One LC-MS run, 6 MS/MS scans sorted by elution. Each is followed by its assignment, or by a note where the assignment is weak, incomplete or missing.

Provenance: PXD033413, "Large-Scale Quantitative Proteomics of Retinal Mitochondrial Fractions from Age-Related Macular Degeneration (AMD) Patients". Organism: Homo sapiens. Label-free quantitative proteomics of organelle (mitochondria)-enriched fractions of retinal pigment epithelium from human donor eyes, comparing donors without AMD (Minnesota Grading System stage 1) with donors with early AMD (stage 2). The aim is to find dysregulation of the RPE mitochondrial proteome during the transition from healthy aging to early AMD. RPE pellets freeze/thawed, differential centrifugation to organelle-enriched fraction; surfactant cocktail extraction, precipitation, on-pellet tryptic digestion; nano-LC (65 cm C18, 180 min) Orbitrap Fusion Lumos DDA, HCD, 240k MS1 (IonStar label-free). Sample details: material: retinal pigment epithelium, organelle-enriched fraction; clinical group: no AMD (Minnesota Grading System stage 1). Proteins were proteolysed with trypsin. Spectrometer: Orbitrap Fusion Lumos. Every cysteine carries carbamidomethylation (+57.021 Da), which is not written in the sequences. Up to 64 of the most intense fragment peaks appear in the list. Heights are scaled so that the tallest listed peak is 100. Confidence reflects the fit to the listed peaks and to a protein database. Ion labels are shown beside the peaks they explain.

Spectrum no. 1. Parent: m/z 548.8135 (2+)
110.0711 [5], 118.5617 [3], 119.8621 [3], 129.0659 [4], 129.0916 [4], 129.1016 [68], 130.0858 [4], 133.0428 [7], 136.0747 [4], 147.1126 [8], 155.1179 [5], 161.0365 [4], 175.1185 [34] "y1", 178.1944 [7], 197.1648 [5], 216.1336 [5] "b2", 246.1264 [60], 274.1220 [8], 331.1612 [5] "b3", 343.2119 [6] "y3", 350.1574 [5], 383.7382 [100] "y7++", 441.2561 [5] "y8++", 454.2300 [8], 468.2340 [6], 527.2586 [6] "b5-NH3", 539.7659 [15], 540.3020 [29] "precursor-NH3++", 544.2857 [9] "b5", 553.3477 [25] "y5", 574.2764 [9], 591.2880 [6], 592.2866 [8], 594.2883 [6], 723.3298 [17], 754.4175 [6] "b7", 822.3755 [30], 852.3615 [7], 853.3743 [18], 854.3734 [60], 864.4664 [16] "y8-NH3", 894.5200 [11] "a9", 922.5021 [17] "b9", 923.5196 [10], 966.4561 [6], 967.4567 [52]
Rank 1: SKDGRPLPAR
Match confidence: 0.98
Protein match: Lysosomal cobalamin transport escort protein LMBD1 (LMBRD1, Q9NUN5)

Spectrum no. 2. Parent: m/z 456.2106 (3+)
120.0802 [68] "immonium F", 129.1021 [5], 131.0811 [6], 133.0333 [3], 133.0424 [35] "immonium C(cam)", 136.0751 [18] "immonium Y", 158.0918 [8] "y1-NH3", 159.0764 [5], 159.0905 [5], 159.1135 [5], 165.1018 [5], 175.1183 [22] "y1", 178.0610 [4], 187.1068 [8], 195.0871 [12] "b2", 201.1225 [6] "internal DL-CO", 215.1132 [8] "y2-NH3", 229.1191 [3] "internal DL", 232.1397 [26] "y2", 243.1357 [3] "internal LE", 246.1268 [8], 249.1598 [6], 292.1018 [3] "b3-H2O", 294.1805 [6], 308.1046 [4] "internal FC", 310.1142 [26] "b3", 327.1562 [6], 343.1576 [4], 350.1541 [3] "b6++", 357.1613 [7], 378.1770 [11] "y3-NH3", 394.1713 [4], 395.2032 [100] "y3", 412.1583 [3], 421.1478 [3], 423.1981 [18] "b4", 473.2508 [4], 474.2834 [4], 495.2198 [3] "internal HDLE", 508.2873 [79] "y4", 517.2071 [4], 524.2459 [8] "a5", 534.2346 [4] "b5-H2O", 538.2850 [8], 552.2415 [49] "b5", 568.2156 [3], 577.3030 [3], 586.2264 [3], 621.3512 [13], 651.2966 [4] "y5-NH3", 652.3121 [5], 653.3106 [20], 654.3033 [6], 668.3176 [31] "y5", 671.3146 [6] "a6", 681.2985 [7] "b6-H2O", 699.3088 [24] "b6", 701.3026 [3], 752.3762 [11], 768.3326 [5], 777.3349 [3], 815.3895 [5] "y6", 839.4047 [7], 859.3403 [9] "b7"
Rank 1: GHDLEFCLYGR
Match confidence: 0.99
Protein match: Sortilin (SORT1, Q99523)

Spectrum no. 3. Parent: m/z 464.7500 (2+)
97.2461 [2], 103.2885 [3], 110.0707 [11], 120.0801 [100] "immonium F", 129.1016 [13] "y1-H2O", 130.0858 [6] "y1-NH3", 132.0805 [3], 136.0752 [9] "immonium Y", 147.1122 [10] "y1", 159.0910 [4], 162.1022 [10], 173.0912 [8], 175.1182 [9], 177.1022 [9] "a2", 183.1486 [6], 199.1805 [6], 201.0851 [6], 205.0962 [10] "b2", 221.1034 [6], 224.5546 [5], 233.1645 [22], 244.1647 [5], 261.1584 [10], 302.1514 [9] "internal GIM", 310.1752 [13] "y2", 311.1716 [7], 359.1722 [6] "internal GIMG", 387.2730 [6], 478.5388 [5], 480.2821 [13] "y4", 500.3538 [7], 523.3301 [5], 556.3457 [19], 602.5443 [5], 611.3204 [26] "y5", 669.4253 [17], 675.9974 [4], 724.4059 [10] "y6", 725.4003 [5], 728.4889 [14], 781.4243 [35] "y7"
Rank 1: FGIMGLYK
Match confidence: 0.99
Protein match: Peroxisomal membrane protein PMP34 (SLC25A17, O43808)

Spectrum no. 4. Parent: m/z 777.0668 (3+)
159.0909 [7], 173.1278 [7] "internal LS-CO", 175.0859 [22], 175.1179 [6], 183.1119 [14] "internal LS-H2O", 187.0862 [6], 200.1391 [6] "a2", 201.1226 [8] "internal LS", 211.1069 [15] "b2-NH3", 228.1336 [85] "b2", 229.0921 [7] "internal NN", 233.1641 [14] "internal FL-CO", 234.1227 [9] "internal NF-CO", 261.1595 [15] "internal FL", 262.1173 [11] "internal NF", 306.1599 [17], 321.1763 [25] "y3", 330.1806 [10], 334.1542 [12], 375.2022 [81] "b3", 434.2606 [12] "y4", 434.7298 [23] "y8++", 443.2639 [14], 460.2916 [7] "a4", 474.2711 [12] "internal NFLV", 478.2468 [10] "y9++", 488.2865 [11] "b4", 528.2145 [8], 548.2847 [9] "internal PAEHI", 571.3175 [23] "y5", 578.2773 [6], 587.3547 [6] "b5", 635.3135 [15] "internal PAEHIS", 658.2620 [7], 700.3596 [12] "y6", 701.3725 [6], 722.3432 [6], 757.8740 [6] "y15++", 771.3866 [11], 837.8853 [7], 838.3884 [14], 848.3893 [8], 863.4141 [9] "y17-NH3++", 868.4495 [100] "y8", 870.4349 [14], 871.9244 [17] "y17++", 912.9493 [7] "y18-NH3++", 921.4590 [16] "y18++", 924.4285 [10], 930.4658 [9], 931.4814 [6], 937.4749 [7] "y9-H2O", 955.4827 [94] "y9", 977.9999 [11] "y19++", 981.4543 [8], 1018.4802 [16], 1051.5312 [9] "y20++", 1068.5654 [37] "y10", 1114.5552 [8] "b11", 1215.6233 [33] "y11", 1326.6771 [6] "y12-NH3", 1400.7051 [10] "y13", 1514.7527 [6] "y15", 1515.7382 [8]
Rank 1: INFLVNNGGGQFLSPAEHISSK
Match confidence: 0.99
Protein match: Peroxisomal trans-2-enoyl-CoA reductase (PECR, Q9BY49)

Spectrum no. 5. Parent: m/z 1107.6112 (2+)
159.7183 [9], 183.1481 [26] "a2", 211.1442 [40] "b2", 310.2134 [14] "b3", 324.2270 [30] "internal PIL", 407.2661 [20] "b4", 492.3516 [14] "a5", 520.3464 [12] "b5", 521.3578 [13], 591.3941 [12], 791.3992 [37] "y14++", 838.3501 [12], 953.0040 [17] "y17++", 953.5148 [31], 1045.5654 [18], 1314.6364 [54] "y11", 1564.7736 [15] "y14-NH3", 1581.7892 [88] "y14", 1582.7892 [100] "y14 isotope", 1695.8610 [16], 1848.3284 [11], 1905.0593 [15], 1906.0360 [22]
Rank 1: IPVPILPGLPMNNHGNYIVR
Match confidence: 0.90
Protein match: Electron transfer flavoprotein-ubiquinone oxidoreductase, mitochondrial (ETFDH, Q16134)

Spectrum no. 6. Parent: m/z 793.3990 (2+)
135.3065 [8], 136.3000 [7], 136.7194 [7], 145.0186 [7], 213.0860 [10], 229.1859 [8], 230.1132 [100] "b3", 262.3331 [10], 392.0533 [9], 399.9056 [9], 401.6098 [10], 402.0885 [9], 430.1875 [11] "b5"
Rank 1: GTAAESGEEAARAIPR
Match confidence: 0.60